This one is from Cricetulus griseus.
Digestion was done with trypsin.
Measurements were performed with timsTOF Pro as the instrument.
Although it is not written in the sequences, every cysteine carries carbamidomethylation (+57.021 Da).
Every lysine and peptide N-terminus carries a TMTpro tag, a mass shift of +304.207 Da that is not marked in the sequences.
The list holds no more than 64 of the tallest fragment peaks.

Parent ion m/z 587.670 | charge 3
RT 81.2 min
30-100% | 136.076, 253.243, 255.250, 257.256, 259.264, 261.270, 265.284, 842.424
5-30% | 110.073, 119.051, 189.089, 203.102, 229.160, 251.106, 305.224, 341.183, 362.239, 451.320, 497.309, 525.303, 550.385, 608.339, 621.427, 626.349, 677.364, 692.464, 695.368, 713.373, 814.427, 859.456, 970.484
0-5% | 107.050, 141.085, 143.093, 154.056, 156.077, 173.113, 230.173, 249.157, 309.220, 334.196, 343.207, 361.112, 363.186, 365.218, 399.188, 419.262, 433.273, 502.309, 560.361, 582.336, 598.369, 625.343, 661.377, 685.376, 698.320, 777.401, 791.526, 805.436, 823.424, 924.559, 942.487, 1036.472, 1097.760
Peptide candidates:
1) GYTSEQVAAVK 99%
Elemental formula: C66[13C]14H131N15[15N]4O24
Theoretical neutral mass: 1759.9965 Da
Intensity explained: 28%
Bonds covered: 10 of 10
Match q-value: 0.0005
From protein: DnaJ homolog subfamily B member 12 isoform X2 (Dnajb12, A0A9J7EWE0)
Location: 94-104
Taxon: Cricetulus griseus
Observed mass: 1759.988 Da
Residues the ladder does not order: none
Annotated peaks: 136.076 Imm-Y, 842.424 b5, 695.368 b4-H2O, 451.320 y1, 626.349 b3, 713.373 b4, 525.303 b2, 692.464 y4, 550.385 y2, 970.484 b6, 608.339 b3-H2O, 814.427 a5, 362.239 b1, 621.427 y3, 497.309 a2, 942.487 a6, 791.526 y5